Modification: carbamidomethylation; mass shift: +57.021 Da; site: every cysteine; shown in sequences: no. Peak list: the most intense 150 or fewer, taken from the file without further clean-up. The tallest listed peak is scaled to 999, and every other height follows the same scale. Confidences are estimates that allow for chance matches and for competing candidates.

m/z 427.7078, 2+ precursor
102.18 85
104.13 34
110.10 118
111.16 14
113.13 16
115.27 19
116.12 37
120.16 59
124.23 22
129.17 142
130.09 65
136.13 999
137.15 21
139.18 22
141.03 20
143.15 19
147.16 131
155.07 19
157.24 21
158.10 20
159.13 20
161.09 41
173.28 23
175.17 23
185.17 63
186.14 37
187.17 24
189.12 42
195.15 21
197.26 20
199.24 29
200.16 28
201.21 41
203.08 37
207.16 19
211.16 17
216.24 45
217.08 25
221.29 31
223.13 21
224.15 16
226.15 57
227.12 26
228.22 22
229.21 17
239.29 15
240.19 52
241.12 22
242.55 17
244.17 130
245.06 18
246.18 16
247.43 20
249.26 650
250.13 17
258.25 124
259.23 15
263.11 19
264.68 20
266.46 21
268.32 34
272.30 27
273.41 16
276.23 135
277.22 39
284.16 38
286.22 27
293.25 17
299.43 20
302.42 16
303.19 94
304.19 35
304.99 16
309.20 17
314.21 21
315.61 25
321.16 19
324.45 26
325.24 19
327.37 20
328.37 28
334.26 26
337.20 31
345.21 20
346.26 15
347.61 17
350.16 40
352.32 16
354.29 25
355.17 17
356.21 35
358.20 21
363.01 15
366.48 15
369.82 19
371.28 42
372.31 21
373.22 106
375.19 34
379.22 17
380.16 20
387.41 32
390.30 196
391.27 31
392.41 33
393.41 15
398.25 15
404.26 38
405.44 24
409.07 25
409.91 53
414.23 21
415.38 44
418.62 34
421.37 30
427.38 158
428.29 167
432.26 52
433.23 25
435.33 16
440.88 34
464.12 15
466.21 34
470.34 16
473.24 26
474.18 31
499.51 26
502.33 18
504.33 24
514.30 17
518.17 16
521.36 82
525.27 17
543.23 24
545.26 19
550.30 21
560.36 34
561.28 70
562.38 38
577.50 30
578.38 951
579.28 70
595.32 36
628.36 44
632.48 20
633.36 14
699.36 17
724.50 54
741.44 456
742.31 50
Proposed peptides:
  LYGMNEK, confident, 99%
Modifications: none; Formula: C37H59N9O12S; Precursor mass error: +0.8 ppm; Bond coverage: 6 of 6; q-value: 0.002; Source protein: Small ribosomal subunit protein uS4 (rpsD, Q9RSJ7); Protein positions: 63-69; Protein's organism: Deinococcus radiodurans; Measured neutral mass: 853.401 Da; Order not fixed by the main ion series: none
Marked peaks: 136.13 Y immonium, 578.38 y5+, 249.26 a2+, 741.44 y6+, 390.30 y3+, 129.17 y1-H2O+, 276.23 y2+, 147.16 y1+, 258.25 y2-H2O+, 373.22 y3-NH3+, 521.36 y4+, 742.31 y6+ isotope, 104.13 M immonium, 560.36 y5-H2O+, 391.27 y3+ isotope, 334.26 b3+, 504.33 y4-NH3+

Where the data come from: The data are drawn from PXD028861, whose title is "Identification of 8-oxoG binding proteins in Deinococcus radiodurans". The sample was taken from Deinococcus radiodurans R1 = ATCC 13939 = DSM 20539. Sample details: strain: R1 (ATCC 13939); material: whole-cell lysate; genotype: wild type; treatment: 8-oxoG-modified RNA bait; medium: TGY; time: harvested at OD600 0.8; extract: RNA affinity pull-down eluate. The peptides result from digestion with trypsin. The data were collected using HCD fragmentation. Fragment m/z values are accurate only to about 0.5.